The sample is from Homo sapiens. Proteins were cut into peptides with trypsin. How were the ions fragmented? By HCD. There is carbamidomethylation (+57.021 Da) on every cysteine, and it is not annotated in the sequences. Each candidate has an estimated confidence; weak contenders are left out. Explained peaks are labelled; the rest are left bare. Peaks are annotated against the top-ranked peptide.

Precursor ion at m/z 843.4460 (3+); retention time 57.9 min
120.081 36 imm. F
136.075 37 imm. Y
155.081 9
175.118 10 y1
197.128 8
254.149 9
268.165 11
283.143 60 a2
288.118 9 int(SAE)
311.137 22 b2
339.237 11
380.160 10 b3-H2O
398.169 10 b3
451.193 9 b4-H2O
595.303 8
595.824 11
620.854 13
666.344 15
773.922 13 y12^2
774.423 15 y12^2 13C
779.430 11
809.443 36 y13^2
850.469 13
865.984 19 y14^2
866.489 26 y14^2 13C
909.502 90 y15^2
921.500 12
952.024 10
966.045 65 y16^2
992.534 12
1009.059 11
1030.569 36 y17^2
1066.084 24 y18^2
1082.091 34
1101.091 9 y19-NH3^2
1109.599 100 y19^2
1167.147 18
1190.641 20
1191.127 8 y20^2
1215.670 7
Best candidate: FYSAEISLALNYLHERGIIYR
Certainty: 99%
Modifications: none
Molecular formula: C118H178N30O32
Precursor mass error: -2.4 ppm
Matched intensity: 73%
Bond coverage: 10 of 20
Protein: Protein kinase C iota type (PRKCI, P41743)
Protein positions: 357-377
Organism: Homo sapiens